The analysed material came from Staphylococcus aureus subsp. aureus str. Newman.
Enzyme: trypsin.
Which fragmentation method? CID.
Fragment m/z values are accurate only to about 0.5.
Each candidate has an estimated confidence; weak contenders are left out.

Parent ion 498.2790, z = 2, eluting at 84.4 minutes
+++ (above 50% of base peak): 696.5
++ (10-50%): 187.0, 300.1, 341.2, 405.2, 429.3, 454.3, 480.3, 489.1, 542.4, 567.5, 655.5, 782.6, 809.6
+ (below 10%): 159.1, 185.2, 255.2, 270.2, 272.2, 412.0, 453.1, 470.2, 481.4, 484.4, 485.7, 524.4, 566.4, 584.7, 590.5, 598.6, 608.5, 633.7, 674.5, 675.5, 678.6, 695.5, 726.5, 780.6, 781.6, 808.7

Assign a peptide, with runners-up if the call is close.
DAIELIADK(+8.01) (confidence 99%)

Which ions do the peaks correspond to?
| m/z | ion |
|---|---|
| 159.1 | a2 |
| 187.0 | b2 |
| 270.2 | y2 |
| 272.2 | a3 |
| 300.1 | b3 |
| 341.2 | y3 |
| 405.2 | y7^2 |
| 429.3 | b4 |
| 454.3 | y4 |
| 489.1 | parent-H2O^2 |
| 524.4 | b5-H2O |
| 542.4 | b5 |
| 567.5 | y5 |
| 655.5 | b6 |
| 696.5 | y6 |
| 726.5 | b7 |
| 809.6 | y7 |